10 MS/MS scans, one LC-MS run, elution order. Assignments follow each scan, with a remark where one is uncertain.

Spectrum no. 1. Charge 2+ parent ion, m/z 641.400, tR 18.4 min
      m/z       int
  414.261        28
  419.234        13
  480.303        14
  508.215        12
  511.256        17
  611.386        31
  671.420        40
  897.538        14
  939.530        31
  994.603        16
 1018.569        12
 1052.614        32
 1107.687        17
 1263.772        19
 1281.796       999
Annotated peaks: 414.261 [y7²⁺], 611.386 [b5], 671.420 [y6], 939.530 [y8-NH3], 994.603 [b9], 1052.614 [y9-NH3], 1107.687 [b10], 1281.796 [precursor]
Proposed sequence: IVIERPAKSIR
ID confidence: good, 90%
Modified residues: none
Elemental formula: C57H104N18O15
Bond coverage: 4 of 10
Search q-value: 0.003
Protein's organism: Escherichia coli
Neutral mass: 1280.785 Da

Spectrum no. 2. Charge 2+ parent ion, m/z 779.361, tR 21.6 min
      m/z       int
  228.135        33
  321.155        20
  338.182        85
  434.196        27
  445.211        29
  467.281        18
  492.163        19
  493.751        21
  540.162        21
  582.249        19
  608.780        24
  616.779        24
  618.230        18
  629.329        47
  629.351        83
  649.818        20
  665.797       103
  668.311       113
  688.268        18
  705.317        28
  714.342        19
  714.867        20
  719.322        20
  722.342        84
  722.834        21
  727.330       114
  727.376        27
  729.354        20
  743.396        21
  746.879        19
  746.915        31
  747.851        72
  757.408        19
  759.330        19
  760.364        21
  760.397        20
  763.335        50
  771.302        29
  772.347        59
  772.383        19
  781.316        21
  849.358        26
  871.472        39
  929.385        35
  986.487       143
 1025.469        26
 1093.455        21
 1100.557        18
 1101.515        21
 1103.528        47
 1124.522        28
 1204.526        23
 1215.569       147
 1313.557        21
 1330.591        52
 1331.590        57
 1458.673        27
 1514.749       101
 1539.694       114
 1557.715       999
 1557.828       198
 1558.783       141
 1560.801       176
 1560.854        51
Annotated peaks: 228.135 [b2], 321.155 [y2-NH3], 338.182 [y2], 493.751 [y7²⁺], 629.351 [y4], 665.797 [y10²⁺], 722.342 [y11²⁺], 871.472 [y6], 929.385 [b8], 986.487 [y7], 1101.515 [y8], 1215.569 [y9], 1313.557 [y10-NH3], 1330.591 [y10], 1331.590 [y10 isotope], 1557.715 [precursor]
Proposed sequence: NLDNDDIEYKYR
ID confidence: firm, 99%
Modified residues: none
Elemental formula: C67H100N18O25
Bond coverage: 8 of 11
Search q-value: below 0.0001
Protein's organism: Escherichia coli
Neutral mass: 1556.707 Da

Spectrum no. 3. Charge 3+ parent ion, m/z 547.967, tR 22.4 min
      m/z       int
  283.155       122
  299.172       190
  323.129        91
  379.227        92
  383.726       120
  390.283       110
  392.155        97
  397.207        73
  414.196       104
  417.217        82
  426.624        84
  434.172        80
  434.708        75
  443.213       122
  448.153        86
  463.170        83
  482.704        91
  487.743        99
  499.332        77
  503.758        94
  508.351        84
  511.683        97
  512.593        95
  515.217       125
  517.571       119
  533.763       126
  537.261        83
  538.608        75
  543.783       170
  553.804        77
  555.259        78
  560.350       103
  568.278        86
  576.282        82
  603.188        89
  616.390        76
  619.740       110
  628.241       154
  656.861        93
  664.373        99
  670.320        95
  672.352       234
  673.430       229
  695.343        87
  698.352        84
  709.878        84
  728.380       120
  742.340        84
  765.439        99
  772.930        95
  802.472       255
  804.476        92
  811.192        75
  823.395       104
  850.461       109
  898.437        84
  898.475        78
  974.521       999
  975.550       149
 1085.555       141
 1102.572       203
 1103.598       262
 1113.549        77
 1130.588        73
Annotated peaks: 299.172 [b3], 414.196 [IQGD internal], 560.350 [y5], 672.352 [y12²⁺], 673.430 [y6], 802.472 [y7], 823.395 [b8-NH3], 974.521 [y9], 1085.555 [y10-NH3], 1102.572 [y10]
Proposed sequence: VQAQIQGDEIRVTGK
ID confidence: good, 90%
Modified residues: none
Elemental formula: C69H120N22O24
Bond coverage: 6 of 14
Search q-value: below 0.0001
Protein's organism: Escherichia coli
Neutral mass: 1640.879 Da

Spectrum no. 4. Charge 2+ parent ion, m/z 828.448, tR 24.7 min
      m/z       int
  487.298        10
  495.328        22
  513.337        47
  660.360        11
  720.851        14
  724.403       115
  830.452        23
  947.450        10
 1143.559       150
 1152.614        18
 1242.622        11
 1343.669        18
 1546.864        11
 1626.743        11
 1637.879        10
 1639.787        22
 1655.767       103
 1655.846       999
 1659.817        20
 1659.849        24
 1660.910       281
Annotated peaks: 495.328 [b5-H2O], 513.337 [b5], 947.450 [y8], 1143.559 [y10], 1242.622 [y11], 1343.669 [y12]
Proposed sequence: AKITVPVDATEEQVR
ID confidence: good, 90%
Modified residues: none
Elemental formula: C71H122N20O25
Bond coverage: 4 of 14
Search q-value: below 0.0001
Protein's organism: Escherichia coli
Neutral mass: 1654.881 Da

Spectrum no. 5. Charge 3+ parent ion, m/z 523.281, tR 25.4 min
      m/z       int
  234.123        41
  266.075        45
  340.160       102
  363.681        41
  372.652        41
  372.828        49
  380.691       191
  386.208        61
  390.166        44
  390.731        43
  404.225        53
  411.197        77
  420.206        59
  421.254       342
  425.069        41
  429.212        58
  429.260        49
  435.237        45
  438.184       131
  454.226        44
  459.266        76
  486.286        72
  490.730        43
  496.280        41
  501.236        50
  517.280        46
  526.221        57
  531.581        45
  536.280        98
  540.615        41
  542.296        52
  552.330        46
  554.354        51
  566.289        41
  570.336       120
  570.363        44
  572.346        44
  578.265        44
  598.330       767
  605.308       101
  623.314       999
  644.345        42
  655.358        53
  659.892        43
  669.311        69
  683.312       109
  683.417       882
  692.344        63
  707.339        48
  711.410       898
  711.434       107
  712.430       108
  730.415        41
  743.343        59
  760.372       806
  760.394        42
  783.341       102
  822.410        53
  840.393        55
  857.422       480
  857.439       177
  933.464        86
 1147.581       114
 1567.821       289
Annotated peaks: 340.160 [b3-NH3], 380.691 [y6²⁺], 404.225 [y3-NH3], 411.197 [b4-NH3], 420.206 [y7-H2O²⁺], 421.254 [y3], 429.212 [y7²⁺], 517.280 [precursor-H2O³⁺], 536.280 [y4], 570.336 [a6], 598.330 [b6], 605.308 [y5-H2O], 623.314 [y5], 683.312 [PHSDVF internal], 683.417 [a7], 711.410 [b7], 743.343 [y6-NH3], 760.372 [y6], 840.393 [y7-NH3], 857.422 [y7], 1147.581 [b11], 1567.821 [precursor]
Proposed sequence: AREALGLPHSDVFR
ID confidence: good, 90%
Modified residues: none
Elemental formula: C69H110N22O20
Bond coverage: 6 of 13
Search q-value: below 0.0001
Protein's organism: Escherichia coli
Neutral mass: 1566.821 Da

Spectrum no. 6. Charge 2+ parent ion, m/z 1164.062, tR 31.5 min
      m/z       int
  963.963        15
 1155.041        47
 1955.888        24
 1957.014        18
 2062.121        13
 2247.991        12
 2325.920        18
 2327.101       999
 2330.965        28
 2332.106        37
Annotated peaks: 963.963 [y16²⁺], 1155.041 [precursor-H2O²⁺], 2327.101 [precursor]
Proposed sequence: ETGIKVIYSTYESNETMYAK
ID confidence: tentative, 60%
Neutral mass: 2326.109 Da

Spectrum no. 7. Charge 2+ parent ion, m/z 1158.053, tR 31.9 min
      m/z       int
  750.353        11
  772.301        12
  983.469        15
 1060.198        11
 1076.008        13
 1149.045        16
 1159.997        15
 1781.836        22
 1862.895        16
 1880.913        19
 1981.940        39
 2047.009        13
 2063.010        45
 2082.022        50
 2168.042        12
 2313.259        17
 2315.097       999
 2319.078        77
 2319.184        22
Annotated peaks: 750.353 [y7], 1076.008 [b20-NH3²⁺], 1149.045 [precursor-H2O²⁺], 1781.836 [b16], 1862.895 [b17-H2O], 1880.913 [b17], 1981.940 [b18], 2063.010 [b19-H2O], 2168.042 [b20], 2315.097 [precursor]
Proposed sequence: SGM(ox)HQDVPKEDVIIESVTVSE
ID confidence: good, 90%
Modified residues: oxidation on M3
Elemental formula: C97H159N25O38S
Bond coverage: 5 of 20
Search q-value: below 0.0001
Protein's organism: Escherichia coli
Neutral mass: 2314.091 Da

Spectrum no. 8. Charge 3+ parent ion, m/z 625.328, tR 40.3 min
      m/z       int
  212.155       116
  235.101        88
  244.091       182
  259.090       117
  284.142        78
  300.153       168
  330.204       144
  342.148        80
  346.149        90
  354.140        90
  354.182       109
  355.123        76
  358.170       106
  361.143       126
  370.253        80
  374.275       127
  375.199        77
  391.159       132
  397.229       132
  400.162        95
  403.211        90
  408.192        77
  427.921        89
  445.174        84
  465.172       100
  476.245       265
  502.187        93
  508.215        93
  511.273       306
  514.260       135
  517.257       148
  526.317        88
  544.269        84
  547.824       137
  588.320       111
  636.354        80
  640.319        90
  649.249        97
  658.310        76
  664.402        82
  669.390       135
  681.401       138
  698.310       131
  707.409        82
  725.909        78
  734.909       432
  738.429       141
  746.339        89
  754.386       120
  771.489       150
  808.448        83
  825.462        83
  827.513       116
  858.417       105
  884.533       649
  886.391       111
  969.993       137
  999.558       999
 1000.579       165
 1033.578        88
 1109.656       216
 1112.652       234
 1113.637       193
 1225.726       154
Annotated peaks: 244.091 [GGE internal], 259.090 [b2], 300.153 [GEL internal], 374.275 [y3], 391.159 [EFGG internal], 445.174 [b4-H2O], 502.187 [b5-H2O], 547.824 [y10-H2O²⁺], 649.249 [b6], 725.909 [y14-H2O²⁺], 734.909 [y14²⁺], 808.448 [y15²⁺], 827.513 [y7], 884.533 [y8], 999.558 [y9], 1112.652 [y10], 1225.726 [y11]
Proposed sequence: EEFGGELIDGGPWLKVK
ID confidence: firm, 99%
Modified residues: none
Elemental formula: C87H132N20O26
Bond coverage: 8 of 16
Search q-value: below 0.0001
Protein's organism: Escherichia coli
Neutral mass: 1872.962 Da

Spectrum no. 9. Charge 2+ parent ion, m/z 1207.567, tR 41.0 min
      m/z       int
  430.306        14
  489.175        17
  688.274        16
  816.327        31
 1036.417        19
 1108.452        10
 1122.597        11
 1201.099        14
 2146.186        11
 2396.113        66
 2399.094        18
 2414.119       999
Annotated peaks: 430.306 [y4], 489.175 [b4], 688.274 [b6], 816.327 [b7], 1036.417 [b9], 1122.597 [y10], 2414.119 [precursor]
Proposed sequence: C(cam)QEAAQQGYANATELADYLVAK
ID confidence: good, 90%
Modified residues: carbamidomethylation on C1
Elemental formula: C103H160N28O37S
Bond coverage: 6 of 21
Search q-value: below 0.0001
Protein's organism: Escherichia coli
Neutral mass: 2413.119 Da

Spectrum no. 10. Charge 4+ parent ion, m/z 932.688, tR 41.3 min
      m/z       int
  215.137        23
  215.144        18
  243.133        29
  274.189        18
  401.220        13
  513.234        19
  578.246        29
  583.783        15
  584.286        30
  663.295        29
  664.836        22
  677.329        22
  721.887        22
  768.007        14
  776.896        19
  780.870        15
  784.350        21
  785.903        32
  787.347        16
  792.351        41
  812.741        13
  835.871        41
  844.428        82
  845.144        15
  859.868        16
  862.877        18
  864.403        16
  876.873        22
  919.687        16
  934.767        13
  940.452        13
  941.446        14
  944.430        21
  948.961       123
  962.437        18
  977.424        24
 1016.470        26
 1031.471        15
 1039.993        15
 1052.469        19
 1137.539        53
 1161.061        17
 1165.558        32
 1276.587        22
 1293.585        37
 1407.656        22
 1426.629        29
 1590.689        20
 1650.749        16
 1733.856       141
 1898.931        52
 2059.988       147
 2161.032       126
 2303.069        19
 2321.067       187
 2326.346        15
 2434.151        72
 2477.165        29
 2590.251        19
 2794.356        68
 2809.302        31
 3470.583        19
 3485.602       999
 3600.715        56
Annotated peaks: 215.137 [a2], 243.133 [b2], 274.189 [y2], 664.836 [y11²⁺], 776.896 [y13-H2O²⁺], 784.350 [b13²⁺], 785.903 [y13²⁺], 844.428 [y7], 940.452 [y15-NH3²⁺], 948.961 [y15²⁺], 1016.470 [b9-H2O], 1276.587 [b11-H2O], 1407.656 [b12], 1650.749 [b14-H2O], 1733.856 [y14], 2059.988 [y16], 2161.032 [y17], 2303.069 [y18-H2O], 2321.067 [y18], 2434.151 [y19], 2809.302 [y22], 3485.602 [y28]
Proposed sequence: EIPDEVHVDPYLC(cam)TYYYEINNQKPPFNDVR
ID confidence: good, 90%
Modified residues: carbamidomethylation on C13
Elemental formula: C169H243N41O53S
Bond coverage: 12 of 29
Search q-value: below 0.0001
Protein's organism: Escherichia coli
Neutral mass: 3726.723 Da

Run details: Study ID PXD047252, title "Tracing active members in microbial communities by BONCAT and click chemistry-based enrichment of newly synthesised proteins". The study covers Saccharomyces cerevisiae and Escherichia coli str. K-12 substr. W3110. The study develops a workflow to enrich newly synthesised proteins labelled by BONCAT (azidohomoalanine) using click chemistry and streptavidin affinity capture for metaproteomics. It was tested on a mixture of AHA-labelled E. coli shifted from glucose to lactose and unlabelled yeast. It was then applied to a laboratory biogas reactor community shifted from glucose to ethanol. Recorded for this sample: extract: newly synthesised protein eluate (amino acid-blocked streptavidin beads). The digest was prepared with trypsin. Analysis was carried out on Bruker Daltonics timsTOF series.